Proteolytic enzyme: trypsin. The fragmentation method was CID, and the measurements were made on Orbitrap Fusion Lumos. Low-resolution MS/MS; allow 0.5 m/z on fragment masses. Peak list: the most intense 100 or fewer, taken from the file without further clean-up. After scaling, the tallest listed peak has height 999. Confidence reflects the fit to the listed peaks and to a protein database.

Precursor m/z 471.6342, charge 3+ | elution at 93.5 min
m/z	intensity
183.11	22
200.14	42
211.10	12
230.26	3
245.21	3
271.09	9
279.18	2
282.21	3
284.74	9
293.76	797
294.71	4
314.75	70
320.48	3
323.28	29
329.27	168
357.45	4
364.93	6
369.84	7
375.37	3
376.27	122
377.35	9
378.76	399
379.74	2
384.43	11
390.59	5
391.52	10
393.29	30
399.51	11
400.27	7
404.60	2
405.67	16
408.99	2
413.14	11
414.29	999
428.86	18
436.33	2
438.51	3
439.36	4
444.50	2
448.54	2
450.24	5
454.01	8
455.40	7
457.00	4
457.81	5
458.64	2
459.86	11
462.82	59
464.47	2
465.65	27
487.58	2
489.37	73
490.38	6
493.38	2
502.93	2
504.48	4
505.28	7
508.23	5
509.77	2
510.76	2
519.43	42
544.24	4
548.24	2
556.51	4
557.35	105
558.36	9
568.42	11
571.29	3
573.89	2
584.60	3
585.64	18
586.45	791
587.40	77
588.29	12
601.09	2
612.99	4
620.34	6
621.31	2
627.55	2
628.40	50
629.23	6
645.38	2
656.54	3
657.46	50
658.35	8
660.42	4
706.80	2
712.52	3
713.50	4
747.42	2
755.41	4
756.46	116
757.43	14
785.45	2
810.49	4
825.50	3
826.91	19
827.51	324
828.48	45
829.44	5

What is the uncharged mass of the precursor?
1411.881 Da; that is (m/z − 1.00728) times 3.

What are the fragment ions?
376.27  y1 +K(tmt)
489.37  y2 +L
586.45  y3 +P
293.76  y3 2+
657.46  y4 +A
329.27  y4 2+
393.29  y5 2+ +Q
557.35  b3 +(tmt)-DLV
628.40  b4 +A
314.75  b4 2+
756.46  b5 +Q
378.76  b5 2+
827.51  b6 +A
414.29  b6 2+
462.82  b7 2+ +P
519.43  b8 2+ +L
465.65  p-H2O 3+
377.35  y1 iso1
490.38  y2 iso1
558.36  b3 iso1
587.40  y3 iso1
629.23  b4 iso1
658.35  y4 iso1
757.43  b5 iso1
828.48  b6 iso1

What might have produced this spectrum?
(tmt)-DLVAQAPLK(tmt), probability 99%

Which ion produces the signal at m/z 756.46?
The annotation at m/z 756.46 is b5, which stands for the first 5 residues (DLVAQ), charge 1+.

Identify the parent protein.
Metastasis-associated protein MTA2 (MTA2, O94776), residues 523 to 531.